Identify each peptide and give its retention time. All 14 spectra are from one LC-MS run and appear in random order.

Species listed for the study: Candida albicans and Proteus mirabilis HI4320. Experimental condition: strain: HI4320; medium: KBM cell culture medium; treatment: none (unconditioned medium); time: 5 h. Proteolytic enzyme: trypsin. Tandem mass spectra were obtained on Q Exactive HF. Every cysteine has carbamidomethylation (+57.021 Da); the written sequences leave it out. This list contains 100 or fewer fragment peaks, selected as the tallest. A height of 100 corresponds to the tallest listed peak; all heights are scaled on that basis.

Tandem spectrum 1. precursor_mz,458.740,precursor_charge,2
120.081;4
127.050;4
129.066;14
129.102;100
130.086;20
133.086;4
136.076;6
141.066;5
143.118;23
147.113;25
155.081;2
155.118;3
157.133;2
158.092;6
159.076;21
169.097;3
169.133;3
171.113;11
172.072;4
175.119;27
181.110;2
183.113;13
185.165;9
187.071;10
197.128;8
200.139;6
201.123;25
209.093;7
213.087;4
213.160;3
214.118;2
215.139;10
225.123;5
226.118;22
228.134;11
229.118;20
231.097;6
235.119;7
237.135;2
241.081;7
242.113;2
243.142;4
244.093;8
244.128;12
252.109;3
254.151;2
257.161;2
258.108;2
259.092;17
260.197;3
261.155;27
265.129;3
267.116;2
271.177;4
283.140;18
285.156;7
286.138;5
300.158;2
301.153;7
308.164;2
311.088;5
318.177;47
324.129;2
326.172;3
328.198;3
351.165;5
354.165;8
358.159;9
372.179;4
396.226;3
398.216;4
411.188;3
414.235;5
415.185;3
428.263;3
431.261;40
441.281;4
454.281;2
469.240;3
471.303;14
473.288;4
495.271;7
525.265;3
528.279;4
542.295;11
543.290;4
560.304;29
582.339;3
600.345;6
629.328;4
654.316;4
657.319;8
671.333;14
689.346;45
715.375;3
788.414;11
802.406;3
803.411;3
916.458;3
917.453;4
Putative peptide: GAVEELGNK
ID confidence: 99%
Alternative assignments: none in contention
Assigned peaks: y1 147.113 | y2 261.155 | y3 318.177 | y4 431.261 | y5 560.304 | y6 689.346 | y7 788.414 | b2 129.066 | b3 228.134 | y1-H2O 129.102 | y1-NH3 130.086 | y2-NH3 244.128 | y3-NH3 301.153 | y4-NH3 414.235 | y5-H2O 542.295 | y6-H2O 671.333 | a3 200.139 | int. LGN 285.156 | int. EEL-H2O 354.165 | int. VEE 358.159 | int. EEL 372.179
RT (min): 20.7

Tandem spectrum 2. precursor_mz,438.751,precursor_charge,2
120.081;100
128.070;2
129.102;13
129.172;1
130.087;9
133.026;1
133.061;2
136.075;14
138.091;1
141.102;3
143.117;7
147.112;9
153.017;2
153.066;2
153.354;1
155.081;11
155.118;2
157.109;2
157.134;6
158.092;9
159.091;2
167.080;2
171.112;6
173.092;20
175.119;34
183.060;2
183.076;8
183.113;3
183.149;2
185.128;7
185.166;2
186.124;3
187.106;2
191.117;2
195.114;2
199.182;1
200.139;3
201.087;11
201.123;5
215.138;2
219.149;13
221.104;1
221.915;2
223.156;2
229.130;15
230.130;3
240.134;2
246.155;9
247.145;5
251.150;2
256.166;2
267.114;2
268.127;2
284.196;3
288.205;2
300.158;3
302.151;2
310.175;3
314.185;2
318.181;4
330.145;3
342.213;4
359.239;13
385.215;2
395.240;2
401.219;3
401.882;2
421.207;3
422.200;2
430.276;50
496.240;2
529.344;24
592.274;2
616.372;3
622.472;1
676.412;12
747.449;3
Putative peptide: EAFVAIAR
ID confidence: 99%
Alternative assignments: none in contention
Assigned peaks: y1 175.119 | y2 246.155 | y3 359.239 | y4 430.276 | y5 529.344 | y6 676.412 | y7 747.449 | b2 201.087 | y1-H2O 157.109 | y1-NH3 158.092 | y2-NH3 229.130 | y3-NH3 342.213 | b2-H2O 183.076 | b3-H2O 330.145 | a2 173.092 | int. VA-CO 143.117 | int. AI-CO 157.134 | int. VA 171.112 | int. AI 185.128 | int. FV-CO 219.149 | int. FV 247.145 | int. AIA 256.166 | int. VAI 284.196 | int. AFV 318.181 | imm. F 120.081
RT (min): 45.4

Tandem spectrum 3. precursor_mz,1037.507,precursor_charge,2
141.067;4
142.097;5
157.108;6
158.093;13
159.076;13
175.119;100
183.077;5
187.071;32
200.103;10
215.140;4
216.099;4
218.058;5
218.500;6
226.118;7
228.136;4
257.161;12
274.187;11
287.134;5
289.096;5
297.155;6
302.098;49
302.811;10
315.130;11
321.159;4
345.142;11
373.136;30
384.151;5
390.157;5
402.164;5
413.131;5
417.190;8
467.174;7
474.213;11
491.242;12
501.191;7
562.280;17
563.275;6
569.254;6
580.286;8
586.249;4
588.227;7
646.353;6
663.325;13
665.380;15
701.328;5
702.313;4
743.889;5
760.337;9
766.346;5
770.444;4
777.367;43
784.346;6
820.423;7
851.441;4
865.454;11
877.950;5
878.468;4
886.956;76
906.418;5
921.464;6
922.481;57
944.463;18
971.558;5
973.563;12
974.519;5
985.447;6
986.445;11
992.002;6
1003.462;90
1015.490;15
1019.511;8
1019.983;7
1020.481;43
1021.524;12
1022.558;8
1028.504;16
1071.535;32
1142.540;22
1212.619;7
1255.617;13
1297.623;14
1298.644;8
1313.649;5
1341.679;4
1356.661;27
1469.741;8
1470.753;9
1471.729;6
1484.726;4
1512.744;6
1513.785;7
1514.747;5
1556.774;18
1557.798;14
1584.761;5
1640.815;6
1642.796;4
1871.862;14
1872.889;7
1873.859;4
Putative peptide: GEDAQSLTLRPENTAGCVR
ID confidence: 99%
Alternative assignments: none in contention
Assigned peaks: y1 175.119 | y2 274.187 | y4 491.242 | y5 562.280 | y6 663.325 | y7 777.367 | y8 906.418 | y9 1003.462 | y10++ 580.286 | y13++ 743.889 | y15++ 851.441 | y16++ 886.956 | y17++ 944.463 | b2 187.071 | b3 302.098 | b4 373.136 | b5 501.191 | b6 588.227 | b10 1071.535 | b12 1297.623 | b14 1512.744 | y1-H2O 157.108 | y1-NH3 158.093 | y2-NH3 257.161 | y3-NH3 417.190 | y4-NH3 474.213 | y7-NH3 760.337 | y9-H2O 985.447 | y9-NH3 986.445 | y10-NH3 1142.540 | y11-NH3 1255.617 | y12-NH3 1356.661 | y13-NH3 1469.741 | y14-NH3 1556.774 | y16-H2O++ 877.950 | b8-H2O 784.346 | a2 159.076 | a4 345.142 | a14 1484.726 | parent-H2O++ 1028.504 | int. AQ 200.103 | int. LT 215.140 | int. QS 216.099 | int. GC 218.058 | int. AQS 287.134 | int. AGC 289.096 | int. DAQ 315.130 | int. DAQS 402.164 | y13-NH3 isotope 1470.753
RT (min): 44.7

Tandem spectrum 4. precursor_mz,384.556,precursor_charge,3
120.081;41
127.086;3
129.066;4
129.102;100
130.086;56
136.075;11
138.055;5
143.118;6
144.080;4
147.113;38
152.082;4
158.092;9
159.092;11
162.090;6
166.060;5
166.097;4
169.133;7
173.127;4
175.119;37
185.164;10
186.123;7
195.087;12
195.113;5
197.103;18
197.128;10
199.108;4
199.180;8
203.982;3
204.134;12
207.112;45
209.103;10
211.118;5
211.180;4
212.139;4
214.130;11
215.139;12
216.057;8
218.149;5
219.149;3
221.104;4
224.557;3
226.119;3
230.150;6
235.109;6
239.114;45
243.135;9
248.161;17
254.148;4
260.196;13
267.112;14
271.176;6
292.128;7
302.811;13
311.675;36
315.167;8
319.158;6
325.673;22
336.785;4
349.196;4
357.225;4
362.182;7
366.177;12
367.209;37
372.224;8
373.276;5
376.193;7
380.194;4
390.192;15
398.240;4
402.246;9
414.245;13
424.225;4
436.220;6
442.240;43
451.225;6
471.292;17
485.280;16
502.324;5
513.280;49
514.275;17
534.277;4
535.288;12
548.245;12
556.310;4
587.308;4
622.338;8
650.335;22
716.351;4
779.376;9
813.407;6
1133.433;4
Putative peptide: GRVEAHELLK
ID confidence: 99%
Alternative assignments: none in contention
Assigned peaks: y1 147.113 | y2 260.196 | y3 373.276 | y4 502.324 | b2 214.130 | b4 442.240 | b5 513.280 | b6 650.335 | b6++ 325.673 | b7 779.376 | b7++ 390.192 | y1-H2O 129.102 | y1-NH3 130.086 | b2-NH3 197.103 | b4-H2O 424.225 | a4 414.245 | a5 485.280 | a6 622.338 | int. HEL-H2O 362.182 | int. HEL 380.194
RT (min): 20.4

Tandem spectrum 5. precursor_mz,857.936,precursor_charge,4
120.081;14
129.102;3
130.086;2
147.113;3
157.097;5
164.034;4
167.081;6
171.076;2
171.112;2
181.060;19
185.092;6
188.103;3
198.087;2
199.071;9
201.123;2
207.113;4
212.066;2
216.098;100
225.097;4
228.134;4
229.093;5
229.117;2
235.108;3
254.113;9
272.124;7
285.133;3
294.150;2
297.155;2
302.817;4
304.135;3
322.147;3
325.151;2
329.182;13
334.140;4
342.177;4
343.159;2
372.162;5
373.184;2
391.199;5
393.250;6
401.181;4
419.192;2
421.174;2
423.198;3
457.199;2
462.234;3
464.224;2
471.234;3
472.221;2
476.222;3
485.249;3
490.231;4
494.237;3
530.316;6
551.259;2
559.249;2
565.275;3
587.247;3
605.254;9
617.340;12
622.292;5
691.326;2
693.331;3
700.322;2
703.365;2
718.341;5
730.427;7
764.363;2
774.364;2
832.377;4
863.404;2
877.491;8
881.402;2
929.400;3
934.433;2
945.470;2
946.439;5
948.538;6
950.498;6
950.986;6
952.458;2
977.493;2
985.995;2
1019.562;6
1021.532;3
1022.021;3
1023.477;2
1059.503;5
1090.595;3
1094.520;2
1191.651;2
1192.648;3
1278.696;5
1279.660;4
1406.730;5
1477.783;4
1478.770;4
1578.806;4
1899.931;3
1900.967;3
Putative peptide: SQLPSSFADLNNIAAPSHTAGASTAAAFLSHFVK
ID confidence: 99%
Alternative assignments: none in contention
Assigned peaks: y1 147.113 | y3 393.250 | y4 530.316 | y5 617.340 | y6 730.427 | y7 877.491 | y8 948.538 | y9 1019.562 | y10 1090.595 | y11 1191.651 | y12 1278.696 | y14 1406.730 | y15 1477.783 | y16 1578.806 | y19++ 950.498 | y20++ 985.995 | y21++ 1021.532 | b2 216.098 | b3 329.182 | y1-H2O 129.102 | y1-NH3 130.086 | y20-NH3++ 977.493 | b2-H2O 198.087 | b2-NH3 199.071 | a2 188.103 | int. PS-CO 157.097 | int. PS-H2O 167.081 | int. PS 185.092 | int. LS 201.123 | int. SF-CO 207.113 | int. SH 225.097 | int. LN 228.134 | int. NN 229.093 | int. DL 229.117 | int. SF 235.108 | int. PSS-H2O 254.113 | int. PSS 272.124 | int. HF 285.133 | int. FAD 334.140 | int. LNN 342.177 | int. DLN 343.159 | int. PSSF 419.192 | int. SFAD 421.174 | int. PSHT 423.198 | int. SHFV 471.234 | int. FLSH 485.249 | int. PSSFA 490.231 | int. PSHTA 494.237 | int. PSHTAG 551.259 | int. PSSFAD 605.254 | imm. F 120.081 | y11 isotope 1192.648
RT (min): 157.8

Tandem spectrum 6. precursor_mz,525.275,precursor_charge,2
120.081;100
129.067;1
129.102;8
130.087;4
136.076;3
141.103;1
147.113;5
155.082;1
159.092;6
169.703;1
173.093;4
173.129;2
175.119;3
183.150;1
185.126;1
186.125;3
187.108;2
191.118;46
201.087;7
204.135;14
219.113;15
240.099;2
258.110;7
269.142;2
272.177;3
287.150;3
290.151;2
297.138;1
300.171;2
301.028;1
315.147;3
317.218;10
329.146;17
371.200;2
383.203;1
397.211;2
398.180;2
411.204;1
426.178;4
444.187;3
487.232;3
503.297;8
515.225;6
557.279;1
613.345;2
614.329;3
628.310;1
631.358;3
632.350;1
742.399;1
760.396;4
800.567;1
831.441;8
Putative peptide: AFAEQWLGK
ID confidence: 99%
Alternative assignments: none in contention
Assigned peaks: y1 147.113 | y2 204.135 | y3 317.218 | y4 503.297 | y5 631.358 | y6 760.396 | y7 831.441 | b2 219.113 | b3 290.151 | y1-H2O 129.102 | y1-NH3 130.087 | y2-H2O 186.125 | y2-NH3 187.108 | y5-NH3 614.329 | a2 191.118 | int. AE-CO 173.093 | int. AE 201.087 | int. EQ-H2O 240.099 | int. EQ 258.110 | int. WL-CO 272.177 | int. QW-CO 287.150 | int. WL 300.171 | int. QW 315.147 | int. AEQ 329.146 | int. EQW-H2O 426.178 | int. EQW 444.187 | int. AEQW 515.225 | imm. F 120.081 | imm. W 159.092
RT (min): 73.6

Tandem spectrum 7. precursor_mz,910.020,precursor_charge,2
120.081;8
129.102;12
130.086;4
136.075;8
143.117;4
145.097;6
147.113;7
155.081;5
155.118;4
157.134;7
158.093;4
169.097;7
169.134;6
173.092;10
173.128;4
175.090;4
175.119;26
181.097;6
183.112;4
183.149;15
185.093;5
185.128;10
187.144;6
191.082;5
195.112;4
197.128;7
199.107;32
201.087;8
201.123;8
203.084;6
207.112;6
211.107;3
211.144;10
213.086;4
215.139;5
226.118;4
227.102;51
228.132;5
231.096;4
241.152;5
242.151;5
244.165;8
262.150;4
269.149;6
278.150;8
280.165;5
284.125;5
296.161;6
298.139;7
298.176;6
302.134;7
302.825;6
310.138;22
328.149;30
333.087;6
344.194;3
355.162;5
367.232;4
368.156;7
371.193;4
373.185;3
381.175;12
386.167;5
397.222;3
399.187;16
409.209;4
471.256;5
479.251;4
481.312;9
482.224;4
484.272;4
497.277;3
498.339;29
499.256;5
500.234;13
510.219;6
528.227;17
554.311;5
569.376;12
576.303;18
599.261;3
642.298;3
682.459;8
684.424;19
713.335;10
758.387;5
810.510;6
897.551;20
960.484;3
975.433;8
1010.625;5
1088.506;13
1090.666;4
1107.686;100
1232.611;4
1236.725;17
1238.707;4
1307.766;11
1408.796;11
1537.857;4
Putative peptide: IAPETAEPISQLAPLLR
ID confidence: 99%
Alternative assignments: none in contention
Assigned peaks: y1 175.119 | y4 498.339 | y5 569.376 | y6 682.459 | y8 897.551 | y9 1010.625 | y10 1107.686 | y11 1236.725 | y12 1307.766 | y14 1537.857 | b2 185.128 | y1-NH3 158.093 | y4-NH3 481.312 | y10-NH3 1090.666 | a2 157.134 | int. PIS-H2O 280.165 | int. ETA-H2O 284.125 | int. APE 298.139 | int. PIS 298.176 | int. ETA 302.134 | int. PET-H2O 310.138 | int. PET 328.149 | int. APET 399.187 | int. PETAE 528.227
RT (min): 149.4

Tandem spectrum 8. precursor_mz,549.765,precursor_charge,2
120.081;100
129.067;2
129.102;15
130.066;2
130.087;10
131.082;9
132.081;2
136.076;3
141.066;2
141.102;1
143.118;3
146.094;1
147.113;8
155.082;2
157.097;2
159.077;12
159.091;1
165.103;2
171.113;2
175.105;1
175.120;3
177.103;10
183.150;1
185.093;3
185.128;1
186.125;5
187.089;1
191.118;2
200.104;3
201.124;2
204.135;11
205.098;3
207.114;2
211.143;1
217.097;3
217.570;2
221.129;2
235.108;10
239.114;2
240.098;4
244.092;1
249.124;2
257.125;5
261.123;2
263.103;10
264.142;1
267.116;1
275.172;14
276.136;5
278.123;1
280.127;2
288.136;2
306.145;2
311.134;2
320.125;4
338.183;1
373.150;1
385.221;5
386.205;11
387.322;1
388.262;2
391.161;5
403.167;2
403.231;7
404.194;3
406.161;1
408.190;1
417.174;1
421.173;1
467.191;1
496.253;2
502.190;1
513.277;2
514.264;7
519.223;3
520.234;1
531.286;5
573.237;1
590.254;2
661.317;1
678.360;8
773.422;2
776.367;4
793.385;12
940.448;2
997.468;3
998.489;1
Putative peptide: TGFDFQQAGK
ID confidence: 99%
Alternative assignments: none in contention
Assigned peaks: y1 147.113 | y2 204.135 | y3 275.172 | y4 403.231 | y5 531.286 | y6 678.360 | y7 793.385 | y8 940.448 | y9 997.468 | b2 159.077 | b3 306.145 | b4 421.173 | y1-H2O 129.102 | y1-NH3 130.087 | y2-H2O 186.125 | y4-H2O 385.221 | y4-NH3 386.205 | y5-NH3 514.264 | b2-H2O 141.066 | b3-H2O 288.136 | a2 131.082 | int. AG 129.067 | int. GF-CO 177.103 | int. QA 200.104 | int. GF 205.098 | int. FD-CO 235.108 | int. QQ 257.125 | int. FD 263.103 | int. FQ 276.136 | int. GFD 320.125 | int. DFQ 391.161 | int. FQQ 404.194 | int. GFDF 467.191 | int. DFQQ 519.223 | imm. F 120.081
RT (min): 43.4

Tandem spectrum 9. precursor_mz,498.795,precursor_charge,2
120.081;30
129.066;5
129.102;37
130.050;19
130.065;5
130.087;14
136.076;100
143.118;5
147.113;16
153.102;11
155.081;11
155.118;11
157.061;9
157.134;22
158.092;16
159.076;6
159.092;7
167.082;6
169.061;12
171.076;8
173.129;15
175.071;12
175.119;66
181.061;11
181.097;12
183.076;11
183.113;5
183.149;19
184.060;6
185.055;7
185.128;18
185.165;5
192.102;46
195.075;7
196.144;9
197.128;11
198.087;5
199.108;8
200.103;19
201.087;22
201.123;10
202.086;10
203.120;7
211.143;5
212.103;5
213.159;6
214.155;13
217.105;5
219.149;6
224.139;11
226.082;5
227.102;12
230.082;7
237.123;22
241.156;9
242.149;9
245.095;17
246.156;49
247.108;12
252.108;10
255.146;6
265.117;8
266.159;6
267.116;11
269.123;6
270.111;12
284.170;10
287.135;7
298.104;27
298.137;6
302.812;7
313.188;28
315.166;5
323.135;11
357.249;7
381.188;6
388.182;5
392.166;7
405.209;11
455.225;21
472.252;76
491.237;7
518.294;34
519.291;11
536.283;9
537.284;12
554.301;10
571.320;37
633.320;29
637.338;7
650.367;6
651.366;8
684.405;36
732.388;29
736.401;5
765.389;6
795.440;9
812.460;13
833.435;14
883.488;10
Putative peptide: LAQLVPEAR
ID confidence: 99%
Alternative assignments: none in contention
Assigned peaks: y1 175.119 | y2 246.156 | y4 472.252 | y5 571.320 | y6 684.405 | y7 812.460 | b2 185.128 | b3 313.188 | y1-NH3 158.092 | y4-NH3 455.225 | y5-NH3 554.301 | y7-NH3 795.440 | a2 157.134
Probably mixed in: YTVDLTER/2 at m/z 498.75, with b2 265.117 | y3 405.209 | y4 518.294 | y5 633.320 | y6 732.388 | y7 833.435
RT (min): 40.0

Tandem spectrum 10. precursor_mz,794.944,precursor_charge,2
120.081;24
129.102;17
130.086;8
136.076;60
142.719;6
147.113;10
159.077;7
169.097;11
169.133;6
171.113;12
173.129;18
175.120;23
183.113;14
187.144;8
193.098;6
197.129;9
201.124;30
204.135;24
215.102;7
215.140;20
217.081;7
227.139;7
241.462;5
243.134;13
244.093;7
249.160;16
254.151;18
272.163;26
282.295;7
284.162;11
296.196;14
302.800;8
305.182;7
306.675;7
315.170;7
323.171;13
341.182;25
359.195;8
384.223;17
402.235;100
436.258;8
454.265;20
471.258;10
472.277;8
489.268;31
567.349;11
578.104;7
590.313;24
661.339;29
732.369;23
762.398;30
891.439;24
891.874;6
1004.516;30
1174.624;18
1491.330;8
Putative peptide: LSLTGLLETATSPTGK
ID confidence: 99%
Alternative assignments: none in contention
Assigned peaks: y1 147.113 | y2 204.135 | y3 305.182 | y4 402.235 | y5 489.268 | y6 590.313 | y7 661.339 | y8 762.398 | y9 891.439 | y10 1004.516 | y12 1174.624 | b2 201.124 | b5 472.277 | y1-H2O 129.102 | y1-NH3 130.086 | y4-H2O 384.223 | y5-H2O 471.258 | b2-H2O 183.113 | b3-H2O 296.196 | b5-H2O 454.265 | b6-H2O 567.349 | a2 173.129 | int. TG 159.077 | int. GL 171.113 | int. LT-CO 187.144 | int. LT-H2O 197.129 | int. LT 215.140 | int. LE 243.134 | int. LTG-H2O 254.151 | int. LTG 272.163 | int. SLTG 359.195
RT (min): 149.7

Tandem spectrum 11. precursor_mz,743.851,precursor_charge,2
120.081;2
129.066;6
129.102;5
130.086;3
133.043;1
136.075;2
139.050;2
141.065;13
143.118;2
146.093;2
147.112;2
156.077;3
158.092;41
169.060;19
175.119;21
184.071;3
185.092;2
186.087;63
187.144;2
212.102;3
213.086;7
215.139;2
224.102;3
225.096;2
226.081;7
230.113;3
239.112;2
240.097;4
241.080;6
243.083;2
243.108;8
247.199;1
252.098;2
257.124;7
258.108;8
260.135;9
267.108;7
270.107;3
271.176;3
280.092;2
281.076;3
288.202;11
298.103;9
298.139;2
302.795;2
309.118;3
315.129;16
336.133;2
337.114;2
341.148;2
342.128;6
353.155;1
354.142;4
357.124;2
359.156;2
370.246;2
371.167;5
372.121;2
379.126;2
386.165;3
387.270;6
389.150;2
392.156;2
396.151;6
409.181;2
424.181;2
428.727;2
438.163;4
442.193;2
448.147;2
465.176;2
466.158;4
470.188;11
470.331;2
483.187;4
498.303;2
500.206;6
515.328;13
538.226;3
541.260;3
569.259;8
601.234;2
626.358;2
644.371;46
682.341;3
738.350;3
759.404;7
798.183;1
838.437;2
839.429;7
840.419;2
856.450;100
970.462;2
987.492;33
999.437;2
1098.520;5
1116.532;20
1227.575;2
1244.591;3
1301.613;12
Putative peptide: NAGQEMPDEQVLR
ID confidence: 99%
Alternative assignments: none in contention
Assigned peaks: y1 175.119 | y2 288.202 | y3 387.270 | y4 515.328 | y5 644.371 | y6 759.404 | y7 856.450 | y7++ 428.727 | y8 987.492 | y9 1116.532 | y10 1244.591 | y11 1301.613 | b2 186.087 | b3 243.108 | b4 371.167 | b5 500.206 | y2-NH3 271.176 | y3-NH3 370.246 | y4-NH3 498.303 | y5-H2O 626.358 | y7-H2O 838.437 | y7-NH3 839.429 | y8-NH3 970.462 | y9-H2O 1098.520 | y10-NH3 1227.575 | b2-NH3 169.060 | b3-H2O 225.096 | b3-NH3 226.081 | b4-H2O 353.155 | b4-NH3 354.142 | b5-NH3 483.187 | a2 158.092 | int. AG 129.066 | int. PD-CO 185.092 | int. PD 213.086 | int. QE-CO 230.113 | int. QE-H2O 240.097 | int. AGQ 257.124 | int. QE 258.108 | int. GQE 315.129 | int. PDE 342.128 | int. AGQE 386.165 | int. QEM 389.150 | int. PDEQ 470.188 | int. PDEQV 569.259 | int. PDEQVL 682.341
RT (min): 47.2

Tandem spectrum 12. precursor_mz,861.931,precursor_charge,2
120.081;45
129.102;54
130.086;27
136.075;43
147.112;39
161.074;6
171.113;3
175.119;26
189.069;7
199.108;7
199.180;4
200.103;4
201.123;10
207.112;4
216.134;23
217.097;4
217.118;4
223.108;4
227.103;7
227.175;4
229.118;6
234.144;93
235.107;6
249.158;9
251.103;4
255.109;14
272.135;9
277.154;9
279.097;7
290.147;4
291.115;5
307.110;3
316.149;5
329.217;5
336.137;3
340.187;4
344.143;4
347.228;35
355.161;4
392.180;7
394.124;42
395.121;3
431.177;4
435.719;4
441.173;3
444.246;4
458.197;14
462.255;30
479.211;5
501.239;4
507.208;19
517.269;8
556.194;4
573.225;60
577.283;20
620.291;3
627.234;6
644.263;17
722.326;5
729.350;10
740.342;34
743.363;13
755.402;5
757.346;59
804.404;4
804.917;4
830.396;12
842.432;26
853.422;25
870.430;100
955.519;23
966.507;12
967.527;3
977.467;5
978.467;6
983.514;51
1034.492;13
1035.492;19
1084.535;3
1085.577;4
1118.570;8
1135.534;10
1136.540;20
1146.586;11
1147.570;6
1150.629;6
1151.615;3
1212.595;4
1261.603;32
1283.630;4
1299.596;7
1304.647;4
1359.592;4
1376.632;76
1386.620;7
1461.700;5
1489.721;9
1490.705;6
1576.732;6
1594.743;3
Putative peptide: DRGEDALIIYDDLSK
ID confidence: 99%
Alternative assignments: none in contention
Assigned peaks: y1 147.112 | y2 234.144 | y3 347.228 | y4 462.255 | y5 577.283 | y6 740.342 | y7 853.422 | y8 966.507 | y10 1150.629 | b2 272.135 | b4 458.197 | b5 573.225 | b6 644.263 | b7 757.346 | b8 870.430 | b8++ 435.719 | b9 983.514 | b10 1146.586 | b11 1261.603 | b12 1376.632 | b13 1489.721 | b14 1576.732 | y1-H2O 129.102 | y1-NH3 130.086 | y2-H2O 216.134 | y2-NH3 217.118 | y3-H2O 329.217 | y4-H2O 444.246 | y6-H2O 722.326 | b2-NH3 255.109 | b4-NH3 441.173 | b5-NH3 556.194 | b6-NH3 627.234 | b12-NH3 1359.592 | a7 729.350 | a8 842.432 | a9 955.519 | int. LI-CO 199.180 | int. LS 201.123 | int. LI 227.175 | int. DL 229.118 | int. IY-CO 249.158 | int. YD-CO 251.103 | int. IY 277.154 | int. YD 279.097 | int. DLS 316.149 | int. DDL 344.143 | int. IYD 392.180 | int. YDD 394.124 | int. DDLS 431.177 | int. IYDD 507.208 | imm. Y 136.075
Probably mixed in: GMFSYTGFSPEQVDR/2 at m/z 860.88, with y1 175.119 | b2 189.069 | y2 290.147 | b3 336.137 | y4 517.269 | y6 743.363 | y7 830.396 | y8 977.467 | y9 1034.492 | y10 1135.534
RT (min): 125.0

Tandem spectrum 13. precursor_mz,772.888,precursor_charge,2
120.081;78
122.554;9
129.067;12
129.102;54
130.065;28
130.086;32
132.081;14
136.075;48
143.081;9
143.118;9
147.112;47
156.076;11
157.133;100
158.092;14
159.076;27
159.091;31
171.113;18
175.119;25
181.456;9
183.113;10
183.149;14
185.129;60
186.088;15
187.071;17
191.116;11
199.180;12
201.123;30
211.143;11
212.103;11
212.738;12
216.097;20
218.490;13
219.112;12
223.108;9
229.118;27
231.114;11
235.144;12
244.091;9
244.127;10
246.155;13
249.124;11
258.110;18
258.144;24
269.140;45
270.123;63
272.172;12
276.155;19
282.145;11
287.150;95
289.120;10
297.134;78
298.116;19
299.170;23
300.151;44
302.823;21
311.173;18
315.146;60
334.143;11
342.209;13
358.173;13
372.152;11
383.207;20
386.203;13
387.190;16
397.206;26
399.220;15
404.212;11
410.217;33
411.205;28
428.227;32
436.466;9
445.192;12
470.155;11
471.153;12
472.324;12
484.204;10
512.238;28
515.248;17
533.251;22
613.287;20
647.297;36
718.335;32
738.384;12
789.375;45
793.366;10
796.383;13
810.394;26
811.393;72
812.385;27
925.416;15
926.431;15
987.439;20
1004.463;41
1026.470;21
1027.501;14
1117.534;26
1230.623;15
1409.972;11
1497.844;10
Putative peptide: QWILSQAANEQEK
ID confidence: 99%
Alternative assignments: none in contention
Assigned peaks: y1 147.112 | y2 276.155 | y3 404.212 | y4 533.251 | y5 647.297 | y6 718.335 | y7 789.375 | y9 1004.463 | y10 1117.534 | y11 1230.623 | b2 315.146 | b3 428.227 | y1-H2O 129.102 | y1-NH3 130.086 | y2-H2O 258.144 | y3-H2O 386.203 | y3-NH3 387.190 | y4-H2O 515.248 | y9-NH3 987.439 | b2-H2O 297.134 | b2-NH3 298.116 | b3-H2O 410.217 | b3-NH3 411.205 | b6-H2O 738.384 | a2 287.150 | int. SQAA 358.173 | int. NEQ 372.152 | imm. W 159.091
RT (min): 61.0

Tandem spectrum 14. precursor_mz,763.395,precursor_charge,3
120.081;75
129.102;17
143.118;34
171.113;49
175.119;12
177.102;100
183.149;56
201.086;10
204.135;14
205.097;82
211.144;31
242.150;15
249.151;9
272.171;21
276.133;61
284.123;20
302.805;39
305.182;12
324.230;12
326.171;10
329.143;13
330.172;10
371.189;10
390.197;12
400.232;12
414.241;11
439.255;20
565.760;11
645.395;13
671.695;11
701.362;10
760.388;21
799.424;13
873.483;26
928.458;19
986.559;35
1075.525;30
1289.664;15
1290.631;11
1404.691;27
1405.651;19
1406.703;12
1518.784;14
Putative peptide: GFAVADPILDTLFEVYHQPR
ID confidence: 99%
Alternative assignments: none in contention
Assigned peaks: y1 175.119 | y2 272.171 | y3 400.232 | y6 799.424 | y7 928.458 | y8 1075.525 | y10 1289.664 | y11 1404.691 | b2 205.097 | b3 276.133 | a2 177.102 | int. AV-CO 143.118 | int. AV 171.113 | int. PI-CO 183.149 | int. PI 211.144 | int. AVA 242.150 | int. ADP 284.123 | int. PIL 324.230 | int. DPI 326.171 | int. DPIL 439.255 | imm. F 120.081
RT (min): 168.9